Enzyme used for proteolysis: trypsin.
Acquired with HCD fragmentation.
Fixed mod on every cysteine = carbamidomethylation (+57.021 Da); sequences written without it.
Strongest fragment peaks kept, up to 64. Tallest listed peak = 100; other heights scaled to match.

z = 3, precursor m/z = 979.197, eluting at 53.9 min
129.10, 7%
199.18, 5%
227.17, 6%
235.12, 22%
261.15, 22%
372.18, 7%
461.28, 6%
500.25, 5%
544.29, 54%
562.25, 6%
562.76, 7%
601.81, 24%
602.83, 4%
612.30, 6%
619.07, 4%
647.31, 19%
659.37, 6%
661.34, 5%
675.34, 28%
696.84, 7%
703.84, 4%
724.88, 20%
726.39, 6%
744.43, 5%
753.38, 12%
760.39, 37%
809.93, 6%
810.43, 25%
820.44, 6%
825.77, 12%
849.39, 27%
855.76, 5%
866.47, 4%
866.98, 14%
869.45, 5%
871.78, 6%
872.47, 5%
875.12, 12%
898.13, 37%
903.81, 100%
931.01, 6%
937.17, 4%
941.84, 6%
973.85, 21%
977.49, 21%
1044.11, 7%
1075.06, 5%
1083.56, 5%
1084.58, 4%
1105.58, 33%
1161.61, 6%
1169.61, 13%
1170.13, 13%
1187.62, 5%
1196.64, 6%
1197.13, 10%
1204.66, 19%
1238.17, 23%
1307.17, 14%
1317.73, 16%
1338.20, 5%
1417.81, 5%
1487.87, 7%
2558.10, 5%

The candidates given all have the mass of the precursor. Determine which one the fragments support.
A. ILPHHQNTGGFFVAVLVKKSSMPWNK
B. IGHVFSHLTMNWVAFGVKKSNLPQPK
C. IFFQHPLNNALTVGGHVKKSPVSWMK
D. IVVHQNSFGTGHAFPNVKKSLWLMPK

A
b and y ions with a match: 25 for A, 0 for B, 1 for C and 2 for D.

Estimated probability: 0.99
Ions assigned:
m/z 129.10: y1-H2O
m/z 199.18: a2
m/z 227.17: b2
m/z 235.12: int. PH
m/z 261.15: y2
m/z 372.18: int. PHH
m/z 461.28: b4
m/z 544.29: y4
m/z 601.81: b11 2+
m/z 602.83: y10 2+
m/z 659.37: y11 2+
m/z 675.34: y5
m/z 724.88: b13 2+
m/z 726.39: b6
m/z 744.43: y13 2+
m/z 760.39: b14 2+
m/z 809.93: b15 2+
m/z 849.39: y7
m/z 866.47: b16 2+
m/z 903.81: y24 3+
m/z 977.49: y8
m/z 1044.11: b19 2+
m/z 1105.58: y9
m/z 1169.61: y21 2+
m/z 1187.62: y10-NH3
m/z 1196.64: b22 2+
m/z 1204.66: y10
m/z 1238.17: y22 2+
m/z 1317.73: y11
m/z 1338.20: b24 2+
m/z 1487.87: y13